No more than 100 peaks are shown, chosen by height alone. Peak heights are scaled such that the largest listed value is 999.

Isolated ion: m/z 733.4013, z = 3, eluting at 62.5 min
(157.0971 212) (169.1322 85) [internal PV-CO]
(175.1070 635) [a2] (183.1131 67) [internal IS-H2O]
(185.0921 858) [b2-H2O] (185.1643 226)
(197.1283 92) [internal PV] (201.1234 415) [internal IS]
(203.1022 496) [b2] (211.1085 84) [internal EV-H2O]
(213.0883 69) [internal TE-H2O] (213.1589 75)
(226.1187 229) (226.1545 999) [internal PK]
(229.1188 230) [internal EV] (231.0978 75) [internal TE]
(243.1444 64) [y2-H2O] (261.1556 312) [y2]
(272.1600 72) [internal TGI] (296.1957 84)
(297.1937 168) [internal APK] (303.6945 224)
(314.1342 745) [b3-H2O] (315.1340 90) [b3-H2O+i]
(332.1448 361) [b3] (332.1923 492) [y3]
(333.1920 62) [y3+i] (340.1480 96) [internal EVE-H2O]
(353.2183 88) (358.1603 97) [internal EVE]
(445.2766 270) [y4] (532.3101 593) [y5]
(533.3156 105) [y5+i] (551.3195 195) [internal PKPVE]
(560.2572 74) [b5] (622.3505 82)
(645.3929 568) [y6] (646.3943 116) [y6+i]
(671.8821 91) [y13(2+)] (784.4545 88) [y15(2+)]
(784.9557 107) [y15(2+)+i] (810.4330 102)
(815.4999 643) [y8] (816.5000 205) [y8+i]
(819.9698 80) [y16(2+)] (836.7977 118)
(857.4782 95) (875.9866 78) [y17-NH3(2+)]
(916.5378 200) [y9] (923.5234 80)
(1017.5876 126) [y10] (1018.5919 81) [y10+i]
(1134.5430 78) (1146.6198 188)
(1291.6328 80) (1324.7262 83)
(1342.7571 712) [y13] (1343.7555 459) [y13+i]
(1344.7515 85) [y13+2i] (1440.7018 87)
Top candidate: TTEVEAPKPVETTGIISIANK
Confidence in the match: 99%
Error: -1.0 ppm
Intensity explained: 84%
Source protein: GBS Bsp-like repeat-containing protein (IGS65_004940, A0AAX1K053)
Location: 537-557
Taxon: Streptococcus mutans

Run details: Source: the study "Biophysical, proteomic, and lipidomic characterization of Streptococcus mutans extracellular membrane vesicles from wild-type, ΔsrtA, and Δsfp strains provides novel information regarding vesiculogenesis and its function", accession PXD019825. The analysed material came from Streptococcus mutans serotype C. Sample conditions: material: cytoplasmic membrane; medium: Terleckyj defined medium; genotype: sfp deletion. Peptides were generated by digestion with trypsin. Which instrument? Q Exactive HF.